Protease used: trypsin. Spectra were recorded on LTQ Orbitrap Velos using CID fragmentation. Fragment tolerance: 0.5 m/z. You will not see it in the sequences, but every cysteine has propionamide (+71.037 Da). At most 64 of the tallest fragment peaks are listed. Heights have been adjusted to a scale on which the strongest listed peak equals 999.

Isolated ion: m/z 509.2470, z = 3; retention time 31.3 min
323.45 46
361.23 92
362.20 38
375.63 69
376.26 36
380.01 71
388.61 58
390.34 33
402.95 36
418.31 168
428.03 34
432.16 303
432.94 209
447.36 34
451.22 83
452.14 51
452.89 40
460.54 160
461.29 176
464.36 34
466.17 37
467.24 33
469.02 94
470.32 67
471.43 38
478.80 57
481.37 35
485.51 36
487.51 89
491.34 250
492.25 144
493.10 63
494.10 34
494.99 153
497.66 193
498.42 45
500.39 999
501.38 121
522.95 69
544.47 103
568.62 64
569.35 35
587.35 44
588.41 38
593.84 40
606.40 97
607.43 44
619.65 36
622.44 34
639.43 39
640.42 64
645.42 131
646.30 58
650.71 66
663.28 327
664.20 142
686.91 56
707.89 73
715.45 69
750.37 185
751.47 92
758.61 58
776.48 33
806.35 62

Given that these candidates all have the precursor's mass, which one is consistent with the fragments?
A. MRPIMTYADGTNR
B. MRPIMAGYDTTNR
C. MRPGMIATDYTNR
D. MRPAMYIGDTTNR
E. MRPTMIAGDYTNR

The answer is D, MRPAMYIGDTTNR. Matched b and y ions stand at 5 for A, 7 for B, 4 for C, 14 for D and 4 for E.

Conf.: very high
Peak labels:
m/z 390.34: y3
m/z 432.16: b7^2
m/z 491.34: y4
m/z 587.35: b5
m/z 606.40: y5
m/z 607.43: y5 isotope
m/z 663.28: y6
m/z 664.20: y6 isotope
m/z 750.37: b6
m/z 751.47: b6 isotope
m/z 776.48: y7